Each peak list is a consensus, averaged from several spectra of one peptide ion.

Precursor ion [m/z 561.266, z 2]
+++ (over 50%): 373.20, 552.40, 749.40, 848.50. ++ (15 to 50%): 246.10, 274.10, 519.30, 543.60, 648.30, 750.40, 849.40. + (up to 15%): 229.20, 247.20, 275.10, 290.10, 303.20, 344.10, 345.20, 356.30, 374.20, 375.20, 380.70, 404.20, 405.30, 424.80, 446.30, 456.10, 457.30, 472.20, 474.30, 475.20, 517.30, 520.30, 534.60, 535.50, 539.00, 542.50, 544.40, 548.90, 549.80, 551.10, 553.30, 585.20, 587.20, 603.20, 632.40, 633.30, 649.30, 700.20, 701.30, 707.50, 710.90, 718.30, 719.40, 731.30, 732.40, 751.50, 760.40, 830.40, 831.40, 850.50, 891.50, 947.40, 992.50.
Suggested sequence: C[+57.0215]LVTEDTQR
Match confidence: 0.99
Other possibilities: none
Formula: C44H76N14O18S; Theoretical neutral mass: 1120.5183 Da; Share of listed intensity explained: 82%; Bond coverage: 6 of 8; Protein match: Lactadherin (Mfge8, P70490); Location: 79-87; Order taken from the database: C1-L2, Q8-R9
What each peak is:
303.20: y(2)
404.20: y(3)
519.30: y(4)
648.30: y(5)
749.40: y(6)
848.50: y(7)
274.10: b(2)
373.20: b(3)
474.30: b(4)
603.20: b(5)
718.30: b(6)
731.30: y(6)-18
830.40: y(7)-18
585.20: b(5)-18
246.10: a(2)
345.20: a(3)
446.30: a(4)
552.40: prec-18^2
374.20: b(3)+i
405.30: y(3)+i
475.20: b(4)+i
520.30: y(4)+i
649.30: y(5)+i
719.40: b(6)+i
750.40: y(6)+i
849.40: y(7)+i

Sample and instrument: The sample originates from Rattus norvegicus. The spectra were recorded with CID fragmentation. Fragment tolerance: 0.5 m/z.